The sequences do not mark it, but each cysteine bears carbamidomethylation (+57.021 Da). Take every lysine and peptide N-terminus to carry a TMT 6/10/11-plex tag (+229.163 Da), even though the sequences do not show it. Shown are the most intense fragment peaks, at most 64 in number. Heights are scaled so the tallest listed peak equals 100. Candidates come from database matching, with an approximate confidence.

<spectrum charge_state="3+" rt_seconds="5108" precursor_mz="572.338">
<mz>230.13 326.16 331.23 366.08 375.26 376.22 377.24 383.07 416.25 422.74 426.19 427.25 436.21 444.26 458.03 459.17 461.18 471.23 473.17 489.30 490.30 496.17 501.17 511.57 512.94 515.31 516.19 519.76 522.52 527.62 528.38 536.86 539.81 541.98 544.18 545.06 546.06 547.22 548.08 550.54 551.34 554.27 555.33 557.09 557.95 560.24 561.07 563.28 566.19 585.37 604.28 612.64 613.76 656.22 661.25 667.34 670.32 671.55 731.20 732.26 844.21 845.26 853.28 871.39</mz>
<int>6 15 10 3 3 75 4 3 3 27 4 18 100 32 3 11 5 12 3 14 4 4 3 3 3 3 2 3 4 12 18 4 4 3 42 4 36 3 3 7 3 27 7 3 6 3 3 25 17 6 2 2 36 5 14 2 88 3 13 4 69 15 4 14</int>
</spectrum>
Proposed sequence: DSADLLPLDGLK, secure, 99%
Mods: only the fixed ones; Calculated monoisotopic mass: 1713.9918 Da; Backbone bonds with an ion: 6 of 11; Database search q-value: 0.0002; Species: Mus musculus; Measured neutral mass: 1713.992 Da; Residues the ladder does not order: D1-L5, P7-L8
Annotation: 436.21 y6++; 670.32 b11++; 376.22 y1+; 844.21 b6+; 613.76 b10++; 546.06 y3+; 422.74 b6++; 427.25 y6-H2O++; 566.19 precursor-H2O+++; 845.26 b6+ iso1; 871.39 y6+; 489.30 y2+; 661.25 y4+; 731.20 b5+; 527.62 b8++; 471.23 b7++ or y2-H2O+; 331.23 y4++; 377.24 y1+ iso1; 490.30 y2+ iso1; 732.26 b5+ iso1; 547.22 y3+ iso1

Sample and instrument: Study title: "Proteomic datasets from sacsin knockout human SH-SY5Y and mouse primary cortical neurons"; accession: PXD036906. The sample was taken from Mus musculus. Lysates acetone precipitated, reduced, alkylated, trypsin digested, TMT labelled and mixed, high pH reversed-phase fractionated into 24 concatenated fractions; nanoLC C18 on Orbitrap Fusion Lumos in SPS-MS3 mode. Peptides were produced with trypsin as the protease. Fragmentation | CID. Expect fragment mass errors of up to 0.5 m/z.